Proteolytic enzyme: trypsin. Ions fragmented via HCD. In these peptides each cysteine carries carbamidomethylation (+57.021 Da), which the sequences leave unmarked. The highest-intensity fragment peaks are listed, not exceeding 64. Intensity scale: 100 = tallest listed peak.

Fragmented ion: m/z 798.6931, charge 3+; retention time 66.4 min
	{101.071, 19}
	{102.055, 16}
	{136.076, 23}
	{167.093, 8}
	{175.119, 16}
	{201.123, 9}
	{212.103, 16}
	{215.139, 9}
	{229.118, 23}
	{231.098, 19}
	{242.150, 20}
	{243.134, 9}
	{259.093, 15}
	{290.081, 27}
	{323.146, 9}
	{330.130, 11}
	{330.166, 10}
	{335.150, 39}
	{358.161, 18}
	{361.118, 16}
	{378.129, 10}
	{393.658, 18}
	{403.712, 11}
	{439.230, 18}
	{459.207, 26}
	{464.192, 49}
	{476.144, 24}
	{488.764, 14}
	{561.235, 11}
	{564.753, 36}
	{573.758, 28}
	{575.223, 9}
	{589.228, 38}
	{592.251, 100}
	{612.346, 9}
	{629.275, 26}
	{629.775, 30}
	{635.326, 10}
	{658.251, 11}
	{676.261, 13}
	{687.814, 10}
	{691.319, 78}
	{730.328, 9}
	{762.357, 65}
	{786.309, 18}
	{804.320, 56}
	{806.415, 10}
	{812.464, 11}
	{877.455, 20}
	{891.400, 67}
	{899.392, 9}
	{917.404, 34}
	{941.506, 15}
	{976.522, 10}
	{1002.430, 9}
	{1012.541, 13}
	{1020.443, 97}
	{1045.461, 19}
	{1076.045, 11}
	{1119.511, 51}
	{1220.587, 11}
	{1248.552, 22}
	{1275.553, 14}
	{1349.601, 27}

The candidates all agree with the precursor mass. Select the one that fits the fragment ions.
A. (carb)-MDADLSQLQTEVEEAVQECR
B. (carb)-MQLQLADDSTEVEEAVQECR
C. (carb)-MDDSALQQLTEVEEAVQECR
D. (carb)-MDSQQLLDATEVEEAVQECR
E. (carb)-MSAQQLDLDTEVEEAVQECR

Pick A, (carb)-MDADLSQLQTEVEEAVQECR. The counts of b and y ions that match are 20 for A, 13 for B, 16 for C, 14 for D and 14 for E.

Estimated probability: 0.99
Marked peaks: 592.251 y4, 1020.443 y8, 691.319 y5, 891.400 y7, 762.357 y6, 804.320 b7, 1119.511 y9, 464.192 y3, 335.150 y2, 589.228 b5, 917.404 b8, 1349.601 y11, 290.081 b2, 459.207 TEVE internal, 476.144 b4, 229.118 DL internal, 1248.552 y10, 242.150 QL internal, 101.071 imm(Q), 1045.461 b9, 231.098 TE internal, 358.161 EVE internal, 786.309 b7-H2O, 361.118 b3, 175.119 y1, 102.055 imm(E), 259.093 EE internal, 1275.553 b11, 676.261 b6, 561.235 a5, 330.130 EEA internal, 658.251 b6-H2O, 330.166 TEV internal, 575.223 y4-NH3, 1002.430 y8-H2O, 201.123 LS internal, 730.328 y12-H2O²⁺, 899.392 b8-H2O